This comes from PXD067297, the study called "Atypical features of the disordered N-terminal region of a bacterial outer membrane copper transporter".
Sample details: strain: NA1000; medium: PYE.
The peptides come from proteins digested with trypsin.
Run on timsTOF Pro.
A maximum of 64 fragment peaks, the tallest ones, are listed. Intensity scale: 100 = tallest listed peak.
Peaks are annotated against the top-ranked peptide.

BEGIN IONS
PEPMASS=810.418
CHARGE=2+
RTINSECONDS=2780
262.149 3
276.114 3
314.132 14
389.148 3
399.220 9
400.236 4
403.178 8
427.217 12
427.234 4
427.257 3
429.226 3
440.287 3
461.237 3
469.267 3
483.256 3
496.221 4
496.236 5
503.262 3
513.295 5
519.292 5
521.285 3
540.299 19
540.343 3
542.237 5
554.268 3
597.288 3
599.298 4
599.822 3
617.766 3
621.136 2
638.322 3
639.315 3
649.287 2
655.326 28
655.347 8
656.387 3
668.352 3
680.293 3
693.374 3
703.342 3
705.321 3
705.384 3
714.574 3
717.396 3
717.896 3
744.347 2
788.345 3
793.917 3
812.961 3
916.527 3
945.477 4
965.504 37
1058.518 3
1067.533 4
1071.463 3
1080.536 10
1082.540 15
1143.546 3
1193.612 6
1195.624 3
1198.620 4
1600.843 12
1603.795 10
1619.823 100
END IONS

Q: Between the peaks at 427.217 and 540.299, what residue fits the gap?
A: Observed 113.082, residue mass 113.084, matched to leucine or isoleucine (L/I).

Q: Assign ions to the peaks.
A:
- 262.149: y_2
- 519.292: y_5
- 705.384: y_7
- 965.504: y_9
- 483.256: y_9^2
- 1080.536: y_10
- 1193.612: y_11
- 314.132: b_3
- 427.217: b_4
- 540.299: b_5
- 655.326: b_6
- 399.220: a_4
- 1619.823: precursor

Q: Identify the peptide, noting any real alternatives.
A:
1. PTDLIDPYSVISGSR 99%